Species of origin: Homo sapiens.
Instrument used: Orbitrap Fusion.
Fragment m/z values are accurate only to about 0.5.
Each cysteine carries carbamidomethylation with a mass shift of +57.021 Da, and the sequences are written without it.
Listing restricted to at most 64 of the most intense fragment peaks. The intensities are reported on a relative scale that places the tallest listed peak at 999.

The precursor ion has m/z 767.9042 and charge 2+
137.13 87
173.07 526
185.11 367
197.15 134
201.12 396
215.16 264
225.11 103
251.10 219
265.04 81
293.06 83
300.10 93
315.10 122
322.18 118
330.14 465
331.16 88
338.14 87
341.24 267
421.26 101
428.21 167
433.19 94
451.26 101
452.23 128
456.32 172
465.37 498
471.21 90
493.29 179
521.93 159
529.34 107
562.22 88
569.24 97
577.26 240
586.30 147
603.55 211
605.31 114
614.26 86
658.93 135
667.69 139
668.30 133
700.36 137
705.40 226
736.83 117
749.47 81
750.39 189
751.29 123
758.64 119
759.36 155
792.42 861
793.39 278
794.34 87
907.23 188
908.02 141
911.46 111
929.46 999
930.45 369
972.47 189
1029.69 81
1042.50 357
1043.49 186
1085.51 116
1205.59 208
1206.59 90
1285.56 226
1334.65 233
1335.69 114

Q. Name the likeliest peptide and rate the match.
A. TVEYLHSQGVVHR(+10)
Est. probability: 0.99
Could also be: -

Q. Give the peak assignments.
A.
y1	185.11
y2	322.18
y3	421.26
y5	577.26
y6	705.40
y7	792.42
y8	929.46
y8^2	465.37
y9	1042.50
y9^2	521.93
y10	1205.59
y10^2	603.55
y11	1334.65
b2	201.12
b3	330.14
b4	493.29
y8-H2O	911.46
a2	173.07
y7 iso1	793.39
y8 iso1	930.45
y9 iso1	1043.49
y10 iso1	1206.59
y11 iso1	1335.69

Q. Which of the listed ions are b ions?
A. b2, b3 and b4.

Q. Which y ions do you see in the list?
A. y1, y2, y3, y5, y6, y7, y8, y9, y10 and y11.

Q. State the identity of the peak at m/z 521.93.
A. You are looking at y9^2 at m/z 521.93, which corresponds to the last 9 residues (LHSQGVVHR), charge 2+.

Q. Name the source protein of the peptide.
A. Ribosomal protein S6 kinase alpha-1 (RPS6KA1, Q15418), residues 522 to 534.